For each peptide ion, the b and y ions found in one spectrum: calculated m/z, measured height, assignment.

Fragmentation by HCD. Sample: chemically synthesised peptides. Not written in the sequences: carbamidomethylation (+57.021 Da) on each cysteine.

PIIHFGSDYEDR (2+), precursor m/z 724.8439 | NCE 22
175.119	19	y1+
211.144	33	b2+
290.146	18	y2+
324.228	23	b3+
461.287	30	b4+
563.233	70	y9++
582.252	23	y4+
608.355	38	b5+
619.775	100	y10++
665.377	6	b6+
676.318	12	y11++
697.279	3	y5+
752.409	3	b7+
784.311	7	y6+
841.332	53	y7+
867.436	15	b8+
988.401	59	y8+
1125.460	52	y9+
1159.542	15	b10+
1238.544	16	y10+
1274.569	16	b11+

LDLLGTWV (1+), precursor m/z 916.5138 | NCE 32
229.118	43	b2+
304.166	39	y2+
342.202	100	b3+
512.308	10	b5+
613.356	17	b6+
688.403	22	y6+
799.435	6	b7+

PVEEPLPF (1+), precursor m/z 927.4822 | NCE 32
197.128	20	b2+
263.139	100	y2+
326.171	33	b3+
376.223	5	y3+
455.214	58	b4+
473.276	9	y4+
552.266	31	b5+
602.318	2	y5+
665.350	23	b6+
762.403	3	b7+

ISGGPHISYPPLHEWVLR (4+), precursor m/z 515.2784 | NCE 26
201.123	5	b2+
420.230	5	y6++
549.278	3	b6+
573.351	3	y4+
573.825	10	y9++
581.982	2	y14+++
600.990	2	y15+++
619.997	28	y16+++
649.008	100	y17+++
655.356	1	y10++
698.872	3	y11++
702.393	4	y5+
755.414	2	y12++
839.452	3	y6+
1049.589	2	y8+
1106.563	2	b11+

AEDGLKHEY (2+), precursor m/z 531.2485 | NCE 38
182.081	45	y1+
201.087	80	b2+
316.114	8	b3+
373.135	4	b4+
373.695	18	y6++
431.209	16	y7++
440.712	8	b8++
448.183	100	y3+
486.219	5	b5+
495.730	12	y8++
576.278	27	y4+
746.383	30	y6+
751.373	7	b7+
861.410	51	y7+
880.416	7	b8+
990.453	6	y8+